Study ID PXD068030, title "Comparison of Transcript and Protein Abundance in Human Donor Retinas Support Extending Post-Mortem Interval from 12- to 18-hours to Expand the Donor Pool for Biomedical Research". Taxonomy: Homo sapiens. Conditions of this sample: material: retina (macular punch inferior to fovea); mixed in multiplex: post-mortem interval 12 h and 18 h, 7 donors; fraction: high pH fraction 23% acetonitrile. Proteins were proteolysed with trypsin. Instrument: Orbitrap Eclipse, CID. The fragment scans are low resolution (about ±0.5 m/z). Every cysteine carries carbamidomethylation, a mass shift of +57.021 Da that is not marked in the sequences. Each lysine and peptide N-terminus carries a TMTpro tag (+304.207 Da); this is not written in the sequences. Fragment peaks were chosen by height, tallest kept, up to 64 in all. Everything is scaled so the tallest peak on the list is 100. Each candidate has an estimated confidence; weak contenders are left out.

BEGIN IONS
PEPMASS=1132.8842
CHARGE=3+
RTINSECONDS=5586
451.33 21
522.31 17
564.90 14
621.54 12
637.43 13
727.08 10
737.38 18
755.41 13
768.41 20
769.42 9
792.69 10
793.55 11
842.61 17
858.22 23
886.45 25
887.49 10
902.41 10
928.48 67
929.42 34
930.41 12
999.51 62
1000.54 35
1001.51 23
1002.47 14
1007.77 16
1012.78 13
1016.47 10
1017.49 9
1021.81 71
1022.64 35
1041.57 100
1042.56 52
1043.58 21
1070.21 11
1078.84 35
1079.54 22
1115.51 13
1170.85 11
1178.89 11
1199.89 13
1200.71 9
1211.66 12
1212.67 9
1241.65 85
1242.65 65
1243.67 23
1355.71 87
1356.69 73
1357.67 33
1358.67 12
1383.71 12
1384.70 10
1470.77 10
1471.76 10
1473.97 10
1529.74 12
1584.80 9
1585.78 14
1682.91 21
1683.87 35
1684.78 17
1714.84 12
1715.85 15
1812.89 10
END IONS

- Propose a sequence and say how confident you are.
  YDATMIEINPMVEDSDGAVLCMDAK
Match confidence: 99%

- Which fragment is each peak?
  y_1 at 451.33, y_2 at 522.31, y_3 at 637.43, y_4 at 768.41, y_5 at 928.48, y_6 at 1041.57, y_8 at 1211.66, y_10 at 1383.71, y_11 at 1470.77, y_12 at 1585.78, y_12++ at 793.55, y_13 at 1714.84, y_13++ at 858.22, y_16++ at 1021.81, y_17++ at 1078.84, y_19++ at 1199.89, b_4 at 755.41, b_5 at 886.45, b_6 at 999.51, b_8 at 1241.65, b_8++ at 621.54, b_9 at 1355.71, b_12 at 1682.91, b_15++ at 1007.77, b_19++ at 1178.89, b_24++ at 1473.97, b_4-H2O at 737.38, b_10++ or y_11-H2O++ at 727.08, y_4 13C at 769.42, b_5 13C at 887.49, y_5 13C at 929.42, b_6 13C at 1000.54, y_6 13C at 1042.56, y_8 13C at 1212.67, b_8 13C at 1242.65, b_9 13C at 1356.69, y_10 13C at 1384.70, y_11 13C at 1471.76, y_13 13C at 1715.85

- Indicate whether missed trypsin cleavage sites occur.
  Missed cleavages: none.